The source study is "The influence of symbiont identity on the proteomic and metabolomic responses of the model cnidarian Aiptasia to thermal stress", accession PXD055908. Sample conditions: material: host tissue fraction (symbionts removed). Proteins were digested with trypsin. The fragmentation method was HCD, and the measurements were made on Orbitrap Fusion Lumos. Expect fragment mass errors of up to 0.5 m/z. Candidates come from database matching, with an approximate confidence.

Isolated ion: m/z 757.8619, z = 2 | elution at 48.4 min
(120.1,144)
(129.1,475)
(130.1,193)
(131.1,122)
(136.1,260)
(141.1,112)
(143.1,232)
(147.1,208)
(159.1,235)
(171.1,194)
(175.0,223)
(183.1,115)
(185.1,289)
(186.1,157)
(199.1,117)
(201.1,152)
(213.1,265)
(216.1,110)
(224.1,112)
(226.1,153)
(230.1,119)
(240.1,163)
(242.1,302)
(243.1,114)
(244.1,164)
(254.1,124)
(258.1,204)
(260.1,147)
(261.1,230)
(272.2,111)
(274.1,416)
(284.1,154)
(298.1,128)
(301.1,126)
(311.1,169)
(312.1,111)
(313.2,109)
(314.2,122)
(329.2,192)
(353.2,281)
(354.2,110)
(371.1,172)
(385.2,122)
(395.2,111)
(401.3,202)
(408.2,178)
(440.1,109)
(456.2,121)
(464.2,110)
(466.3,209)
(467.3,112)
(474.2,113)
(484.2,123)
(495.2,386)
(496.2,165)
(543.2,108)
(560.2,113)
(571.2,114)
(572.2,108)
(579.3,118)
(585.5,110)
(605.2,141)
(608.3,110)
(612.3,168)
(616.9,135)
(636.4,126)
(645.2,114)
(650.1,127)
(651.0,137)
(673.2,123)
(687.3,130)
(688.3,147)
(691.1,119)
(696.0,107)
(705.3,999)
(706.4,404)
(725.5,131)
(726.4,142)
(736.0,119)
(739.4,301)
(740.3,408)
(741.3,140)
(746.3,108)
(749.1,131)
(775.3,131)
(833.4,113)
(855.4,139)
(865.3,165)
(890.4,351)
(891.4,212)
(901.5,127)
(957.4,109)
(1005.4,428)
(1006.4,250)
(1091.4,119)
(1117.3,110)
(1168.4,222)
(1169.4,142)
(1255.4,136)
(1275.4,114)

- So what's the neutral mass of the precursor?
  (m/z − 1.00728) × 2 = 1513.709 Da.

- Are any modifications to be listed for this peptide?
  No reportable modification.

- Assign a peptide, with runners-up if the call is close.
  GTTSYDGQPLSFNK - confident, 99%

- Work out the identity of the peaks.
  147.1 (y(1)) | 261.1 (y(2)) | 408.2 (y(3)) | 495.2 (y(4)) | 608.3 (y(5)) | 705.3 (y(6)) | 833.4 (y(7)) | 890.4 (y(8)) | 1005.4 (y(9)) | 1168.4 (y(10)) | 1255.4 (y(11)) | 159.1 (b(2)) | 260.1 (b(3)) | 129.1 (y(1)-H2O) | 687.3 (y(6)-H2O) | 688.3 (y(6)-NH3) | 242.1 (b(3)-H2O) | 120.1 (imm F) | 136.1 (imm Y) | 496.2 (y(4) 13C) | 706.4 (y(6) 13C) | 891.4 (y(8) 13C) | 1006.4 (y(9) 13C) | 1169.4 (y(10) 13C)

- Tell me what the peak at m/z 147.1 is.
  The peak at m/z 147.1 is the ion y(1), which here means the last residue (K), charge 1+.

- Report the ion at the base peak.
  The ion observed at m/z 705.3 is y(6). It represents the last 6 residues (PLSFNK), charge 1+.

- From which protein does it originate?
  Thioredoxin domain-containing protein (A0A913YMQ9), residues 256 to 269.

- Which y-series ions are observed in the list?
  y1, y2, y3, y4, y5, y6, y7, y8, y9, y10 and y11.